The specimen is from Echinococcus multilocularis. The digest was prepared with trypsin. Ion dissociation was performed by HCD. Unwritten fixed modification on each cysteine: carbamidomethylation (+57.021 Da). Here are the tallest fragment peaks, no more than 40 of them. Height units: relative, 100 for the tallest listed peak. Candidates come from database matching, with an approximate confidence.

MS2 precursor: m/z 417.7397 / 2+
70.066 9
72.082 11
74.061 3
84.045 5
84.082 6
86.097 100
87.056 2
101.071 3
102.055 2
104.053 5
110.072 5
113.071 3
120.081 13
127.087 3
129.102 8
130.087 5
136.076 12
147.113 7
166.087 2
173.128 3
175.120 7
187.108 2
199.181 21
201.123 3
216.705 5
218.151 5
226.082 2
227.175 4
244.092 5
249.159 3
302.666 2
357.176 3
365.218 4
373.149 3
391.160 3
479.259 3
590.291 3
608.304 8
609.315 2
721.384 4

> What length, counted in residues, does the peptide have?
The peptide has 7 residues.

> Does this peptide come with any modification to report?
No modification to report.

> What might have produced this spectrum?
LLENFAK (prob. 99%)

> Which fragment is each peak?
{"immonium E-H2O": 84.045, "immonium K-NH3": 84.082, "immonium L/I": 86.097, "immonium N": 87.056, "immonium E": 102.055, "immonium F": 120.081, "y1-H2O+": 129.102, "y1-NH3+": 130.087, "y1+": 147.113, "a2+": 199.181, "y2-NH3+": 201.123, "y2+": 218.151, "EN-H2O internal": 226.082, "b2+": 227.175, "EN internal": 244.092, "LEN internal": 357.176, "y3+": 365.218, "ENF-H2O internal": 373.149, "ENF internal": 391.160, "y4+": 479.259, "y5-H2O+": 590.291, "y5+": 608.304, "y6+": 721.384}